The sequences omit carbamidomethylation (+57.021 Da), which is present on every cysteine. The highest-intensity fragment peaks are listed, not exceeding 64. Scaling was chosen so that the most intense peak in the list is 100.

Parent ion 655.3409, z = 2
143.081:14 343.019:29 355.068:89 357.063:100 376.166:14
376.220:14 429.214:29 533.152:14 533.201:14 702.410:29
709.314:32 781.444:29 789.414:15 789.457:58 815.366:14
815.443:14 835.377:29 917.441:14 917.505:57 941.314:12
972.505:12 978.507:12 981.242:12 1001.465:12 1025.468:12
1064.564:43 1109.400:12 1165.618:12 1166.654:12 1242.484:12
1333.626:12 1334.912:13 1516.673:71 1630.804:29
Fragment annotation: y3 at 376.220 | y6 at 702.410 | y7 at 789.457 | y8 at 917.505 | y9 at 1064.564 | y10 at 1165.618 | b9-NH3 at 917.441
Sequences that fit:
#1 SGTFQSNIVTQK (0.99)
Modifications: none
Molecular formula: C56H92N16O20
Precursor mass error: -0.1 ppm
Matched intensity: 25%
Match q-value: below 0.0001
Observed mass: 1308.667 Da

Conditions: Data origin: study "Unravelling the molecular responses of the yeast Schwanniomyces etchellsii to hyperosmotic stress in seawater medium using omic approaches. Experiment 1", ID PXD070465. Recorded for this sample: organism: Schwanniomyces etchellsii; strain: CECT 11406; material: yeast cells. The sample was digested using trypsin. The experiment used TripleTOF 6600+ as its mass spectrometer.